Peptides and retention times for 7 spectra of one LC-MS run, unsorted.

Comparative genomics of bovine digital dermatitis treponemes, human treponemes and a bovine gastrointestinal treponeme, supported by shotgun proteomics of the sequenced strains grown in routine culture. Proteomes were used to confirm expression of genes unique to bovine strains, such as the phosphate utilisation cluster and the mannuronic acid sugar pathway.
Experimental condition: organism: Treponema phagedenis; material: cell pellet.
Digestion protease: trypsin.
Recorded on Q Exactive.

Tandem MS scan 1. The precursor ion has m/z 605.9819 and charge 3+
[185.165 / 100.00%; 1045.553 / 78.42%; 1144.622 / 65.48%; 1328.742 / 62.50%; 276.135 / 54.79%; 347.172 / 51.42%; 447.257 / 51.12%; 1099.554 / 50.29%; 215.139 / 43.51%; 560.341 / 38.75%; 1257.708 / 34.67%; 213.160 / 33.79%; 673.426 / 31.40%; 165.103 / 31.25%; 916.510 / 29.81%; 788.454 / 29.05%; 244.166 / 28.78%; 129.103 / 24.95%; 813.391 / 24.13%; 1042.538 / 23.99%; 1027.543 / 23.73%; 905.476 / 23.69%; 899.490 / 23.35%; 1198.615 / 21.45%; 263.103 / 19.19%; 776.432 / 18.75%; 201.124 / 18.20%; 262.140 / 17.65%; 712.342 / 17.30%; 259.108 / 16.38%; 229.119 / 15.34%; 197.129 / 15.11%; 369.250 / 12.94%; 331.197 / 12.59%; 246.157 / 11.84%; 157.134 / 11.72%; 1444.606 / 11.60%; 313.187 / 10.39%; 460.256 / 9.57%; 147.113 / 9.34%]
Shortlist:
1. EIFDIVGHEFNIASPK (0.99)
Explained peaks: y10 1099.55, a2 215.14, y2 244.17, y1-H2O 129.10, y9 1042.54, y8 905.48, y11 1198.62, y7 776.43, y3 331.20, y3-H2O 313.19, y1 147.11
Likely interfering peptide: LVFQALVEQDLLGKDK/3 at m/z 606.01, with b2 213.16, y2 262.14, y4 447.26, y5 560.34, y6 673.43, y7 788.45, y8 916.51, y9 1045.55, y10 1144.62, y11 1257.71, y12 1328.74
Eluted at 66.0 min

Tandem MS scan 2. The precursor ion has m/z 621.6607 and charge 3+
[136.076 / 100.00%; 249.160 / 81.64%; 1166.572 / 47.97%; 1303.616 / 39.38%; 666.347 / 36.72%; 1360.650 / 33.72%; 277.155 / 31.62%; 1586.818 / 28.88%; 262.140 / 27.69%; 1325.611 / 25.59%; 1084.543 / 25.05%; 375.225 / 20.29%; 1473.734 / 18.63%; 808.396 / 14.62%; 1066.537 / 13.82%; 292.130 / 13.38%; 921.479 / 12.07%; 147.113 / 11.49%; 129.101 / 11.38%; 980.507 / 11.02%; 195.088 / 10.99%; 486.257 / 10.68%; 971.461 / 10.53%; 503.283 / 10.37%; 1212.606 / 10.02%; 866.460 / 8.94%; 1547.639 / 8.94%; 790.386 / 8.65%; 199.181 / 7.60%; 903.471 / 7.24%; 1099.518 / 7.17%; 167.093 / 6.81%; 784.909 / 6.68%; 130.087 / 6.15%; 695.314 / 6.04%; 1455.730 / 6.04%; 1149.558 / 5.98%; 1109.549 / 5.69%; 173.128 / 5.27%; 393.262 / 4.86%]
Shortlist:
1. LYLLGHGENSIYQIDK (0.99)
Explained peaks: immonium Y 136.08, a2 249.16, y10 1166.57, y5 666.35, y12 1360.65, b2 277.16, y14 1586.82, y2 262.14, b10 1084.54, y3 375.23, y13 1473.73, b10-H2O 1066.54, int YQ 292.13, y1 147.11, y8 980.51, int GH 195.09, y4-NH3 486.26, y4 503.28, y7 866.46, int GH-CO 167.09, y14-H2O 2+ 784.91, y1-NH3 130.09, y13-H2O 1455.73, y9 1109.55
Eluted at 52.6 min

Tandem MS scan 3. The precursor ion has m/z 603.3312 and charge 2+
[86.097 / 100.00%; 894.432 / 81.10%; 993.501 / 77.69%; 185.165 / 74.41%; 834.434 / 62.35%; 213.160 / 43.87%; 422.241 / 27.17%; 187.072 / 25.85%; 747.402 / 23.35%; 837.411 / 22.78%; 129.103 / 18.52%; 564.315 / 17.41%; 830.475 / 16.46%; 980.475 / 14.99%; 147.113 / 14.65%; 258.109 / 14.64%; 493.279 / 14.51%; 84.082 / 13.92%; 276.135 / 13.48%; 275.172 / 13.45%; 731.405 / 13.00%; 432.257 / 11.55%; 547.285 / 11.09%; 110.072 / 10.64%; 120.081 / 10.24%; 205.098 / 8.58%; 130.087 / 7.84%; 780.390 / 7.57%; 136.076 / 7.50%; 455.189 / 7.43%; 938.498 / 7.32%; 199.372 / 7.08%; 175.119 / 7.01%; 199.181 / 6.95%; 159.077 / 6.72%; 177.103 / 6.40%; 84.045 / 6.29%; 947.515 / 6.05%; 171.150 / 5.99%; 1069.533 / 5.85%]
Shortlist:
1. IVVGGSEAAFGAK (0.99)
Explained peaks: immonium L/I 86.10, y10 894.43, y11 993.50, a2 185.17, b2 213.16, y4 422.24, y9 837.41, y1-H2O 129.10, y6 564.32, y1 147.11, y5 493.28, immonium K-NH3 84.08, int AFG 276.14, y3 275.17, y6-NH3 547.29, immonium F 120.08, int FG 205.10, y1-NH3 130.09, y8 780.39, int FG-CO 177.10, immonium E-H2O 84.05
Eluted at 39.6 min

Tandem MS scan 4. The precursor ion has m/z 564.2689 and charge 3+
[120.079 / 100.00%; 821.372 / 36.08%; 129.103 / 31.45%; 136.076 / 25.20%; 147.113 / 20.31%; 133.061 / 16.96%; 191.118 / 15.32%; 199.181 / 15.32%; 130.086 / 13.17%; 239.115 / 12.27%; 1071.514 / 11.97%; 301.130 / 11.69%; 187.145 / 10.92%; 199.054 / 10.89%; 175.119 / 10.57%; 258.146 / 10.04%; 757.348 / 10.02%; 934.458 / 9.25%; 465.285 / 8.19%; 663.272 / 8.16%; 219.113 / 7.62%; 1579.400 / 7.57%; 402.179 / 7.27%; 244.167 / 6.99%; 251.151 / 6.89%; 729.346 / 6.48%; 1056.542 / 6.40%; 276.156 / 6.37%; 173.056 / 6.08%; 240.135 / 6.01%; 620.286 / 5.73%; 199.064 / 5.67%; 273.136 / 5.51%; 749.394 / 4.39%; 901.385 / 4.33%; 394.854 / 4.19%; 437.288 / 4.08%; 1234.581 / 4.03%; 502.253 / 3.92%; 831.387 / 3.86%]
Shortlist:
1. FATHYHIGMEEVEK (0.99)
Explained peaks: immonium F 120.08, y7 821.37, y1-H2O 129.10, immonium Y 136.08, y1 147.11, a2 191.12, y1-NH3 130.09, int TH 239.12, y9 1071.51, int HY 301.13, y2-H2O 258.15, b6 757.35, y8 934.46, b2 219.11, int THY 402.18, int HI 251.15, a6 729.35, y2 276.16, b5 620.29, int HY-CO 273.14, y10 1234.58
Eluted at 37.2 min

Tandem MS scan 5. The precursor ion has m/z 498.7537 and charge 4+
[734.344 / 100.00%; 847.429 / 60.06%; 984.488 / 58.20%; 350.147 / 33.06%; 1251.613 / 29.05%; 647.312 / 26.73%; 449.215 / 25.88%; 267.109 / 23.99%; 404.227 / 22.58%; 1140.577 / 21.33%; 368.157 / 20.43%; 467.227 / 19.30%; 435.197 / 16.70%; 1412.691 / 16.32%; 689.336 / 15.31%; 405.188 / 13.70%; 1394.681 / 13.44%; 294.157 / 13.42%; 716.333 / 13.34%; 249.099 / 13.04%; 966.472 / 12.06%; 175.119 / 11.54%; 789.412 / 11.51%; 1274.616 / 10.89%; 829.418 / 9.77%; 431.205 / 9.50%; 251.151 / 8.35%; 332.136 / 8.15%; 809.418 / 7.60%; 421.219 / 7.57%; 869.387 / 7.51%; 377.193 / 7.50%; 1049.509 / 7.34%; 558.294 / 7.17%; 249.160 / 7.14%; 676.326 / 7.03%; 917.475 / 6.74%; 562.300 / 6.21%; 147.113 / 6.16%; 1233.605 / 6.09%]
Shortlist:
1. EHTVIGSQGVHLSGGETQR (0.99)
Explained peaks: y7 734.34, y8 847.43, y9 984.49, b3-H2O 350.15, y12-NH3 1251.61, y6 647.31, b4-H2O 449.22, b2 267.11, y3 404.23, y11 1140.58, b3 368.16, b4 467.23, y14 1412.69, y14-H2O 1394.68, int GVH 294.16, y7-H2O 716.33, b2-H2O 249.10, y9-H2O 966.47, y1 175.12, y8-H2O 829.42, int HL 251.15, b5-H2O 562.30
Eluted at 29.2 min

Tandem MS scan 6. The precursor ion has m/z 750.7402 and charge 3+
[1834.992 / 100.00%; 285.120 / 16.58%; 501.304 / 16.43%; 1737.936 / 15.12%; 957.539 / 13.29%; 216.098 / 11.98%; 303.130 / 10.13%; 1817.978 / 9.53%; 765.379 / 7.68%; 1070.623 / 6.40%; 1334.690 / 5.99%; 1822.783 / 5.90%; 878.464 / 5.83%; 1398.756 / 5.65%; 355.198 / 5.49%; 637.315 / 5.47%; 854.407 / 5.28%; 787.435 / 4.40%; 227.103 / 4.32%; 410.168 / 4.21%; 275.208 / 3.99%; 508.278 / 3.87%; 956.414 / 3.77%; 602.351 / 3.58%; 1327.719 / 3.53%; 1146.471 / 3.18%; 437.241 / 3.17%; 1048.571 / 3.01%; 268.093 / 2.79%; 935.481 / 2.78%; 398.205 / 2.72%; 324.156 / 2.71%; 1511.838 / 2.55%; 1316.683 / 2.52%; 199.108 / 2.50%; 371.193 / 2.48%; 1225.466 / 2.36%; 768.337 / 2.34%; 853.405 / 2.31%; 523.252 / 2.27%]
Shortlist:
1. TNSLPPELAEQIGLNATPEKK (0.99)
Explained peaks: y17 1834.99, b3-H2O 285.12, y4 501.30, y16 1737.94, y9 957.54, b2 216.10, b3 303.13, y17-NH3 1817.98, y10 1070.62, y13 1398.76, int PEK 355.20, int PPELAE 637.32, y7 787.44, int PE 227.10, y2 275.21, int PPELA 508.28, y5 602.35, y12 1327.72, int LPPE 437.24, b4-H2O 398.21, int PPE 324.16, y14 1511.84, int TP 199.11, int EQI 371.19
Eluted at 53.2 min

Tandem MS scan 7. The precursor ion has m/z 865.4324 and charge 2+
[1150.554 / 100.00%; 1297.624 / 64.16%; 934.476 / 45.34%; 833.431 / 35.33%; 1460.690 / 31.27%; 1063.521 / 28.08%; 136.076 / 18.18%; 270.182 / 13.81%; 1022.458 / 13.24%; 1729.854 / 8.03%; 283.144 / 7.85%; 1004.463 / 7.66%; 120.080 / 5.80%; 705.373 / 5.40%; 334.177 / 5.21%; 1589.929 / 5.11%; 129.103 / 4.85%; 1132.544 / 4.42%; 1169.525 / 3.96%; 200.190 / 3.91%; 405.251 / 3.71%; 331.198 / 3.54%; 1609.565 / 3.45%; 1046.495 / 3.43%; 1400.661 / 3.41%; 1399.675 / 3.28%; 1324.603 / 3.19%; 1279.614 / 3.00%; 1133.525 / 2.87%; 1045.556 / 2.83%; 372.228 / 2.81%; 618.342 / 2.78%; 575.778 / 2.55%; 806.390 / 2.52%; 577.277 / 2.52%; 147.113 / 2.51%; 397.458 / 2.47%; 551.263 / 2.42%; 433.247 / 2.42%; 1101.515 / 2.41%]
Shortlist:
1. VGIYFSETGASMRPSK (0.99)
Explained peaks: y11 1150.55, y12 1297.62, y9 934.48, y8 833.43, y13 1460.69, y10 1063.52, immonium Y 136.08, b3 270.18, prec 1729.85, immonium F 120.08, y6 705.37, int GIY 334.18, a2 129.10, y11-H2O 1132.54, a4 405.25, y3 331.20, y10-NH3 1046.50, b13 1399.68, y12-H2O 1279.61, y11-NH3 1133.53, y5 618.34, y11 2+ 575.78, y1 147.11, b4 433.25
Eluted at 43.6 min